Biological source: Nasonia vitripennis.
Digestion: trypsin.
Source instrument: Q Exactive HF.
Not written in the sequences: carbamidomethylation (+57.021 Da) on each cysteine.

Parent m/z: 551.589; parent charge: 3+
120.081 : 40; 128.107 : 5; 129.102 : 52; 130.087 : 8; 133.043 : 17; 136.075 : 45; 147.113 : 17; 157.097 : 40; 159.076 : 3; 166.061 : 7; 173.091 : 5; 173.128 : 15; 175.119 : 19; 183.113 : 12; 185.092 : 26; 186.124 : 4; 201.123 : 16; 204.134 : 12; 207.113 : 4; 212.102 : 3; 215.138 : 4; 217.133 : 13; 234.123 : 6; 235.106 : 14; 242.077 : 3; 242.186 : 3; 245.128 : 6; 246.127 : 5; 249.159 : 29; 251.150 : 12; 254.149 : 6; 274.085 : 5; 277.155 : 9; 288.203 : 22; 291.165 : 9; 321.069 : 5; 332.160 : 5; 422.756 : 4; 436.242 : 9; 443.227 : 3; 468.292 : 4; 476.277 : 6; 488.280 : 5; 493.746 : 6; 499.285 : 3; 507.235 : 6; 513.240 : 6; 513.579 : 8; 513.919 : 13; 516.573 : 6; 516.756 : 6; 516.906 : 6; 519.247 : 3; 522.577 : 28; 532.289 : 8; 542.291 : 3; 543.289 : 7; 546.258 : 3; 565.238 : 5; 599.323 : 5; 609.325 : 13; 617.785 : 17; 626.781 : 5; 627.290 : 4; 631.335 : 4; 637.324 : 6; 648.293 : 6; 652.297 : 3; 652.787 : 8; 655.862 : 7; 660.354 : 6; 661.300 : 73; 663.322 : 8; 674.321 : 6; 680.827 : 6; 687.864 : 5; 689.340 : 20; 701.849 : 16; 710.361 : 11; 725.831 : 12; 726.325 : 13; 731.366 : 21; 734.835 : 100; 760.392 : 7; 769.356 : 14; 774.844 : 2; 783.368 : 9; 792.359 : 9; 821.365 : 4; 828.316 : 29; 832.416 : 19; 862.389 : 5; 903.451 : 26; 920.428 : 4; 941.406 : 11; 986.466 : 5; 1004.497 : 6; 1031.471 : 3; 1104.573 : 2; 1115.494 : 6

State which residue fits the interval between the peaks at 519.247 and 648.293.
The spacing of 129.046 matches glutamate (E), whose residue mass is 129.043.

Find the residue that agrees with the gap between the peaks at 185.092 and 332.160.
The step is 147.068; phenylalanine (F) has residue mass 147.068 and matches it.

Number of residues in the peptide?
A total of 15 residues.

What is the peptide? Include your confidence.
SPFSSDRIDENNSGK
Probability correct: 99%

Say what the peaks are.
120.081: immonium F
129.102: y1-H2O
130.087: y1-NH3
147.113: y1
157.097: a2
185.092: b2
186.124: y2-H2O
204.134: y2
291.165: y3
332.160: b3
516.756: y9++
519.247: y5
522.577: y14+++
617.785: y11++
648.293: y6
652.297: y12-H2O++
652.787: y12-NH3++
661.300: y12++
725.831: y13-H2O++
726.325: y13-NH3++
734.835: y13++
774.844: y14-NH3++
783.368: y14++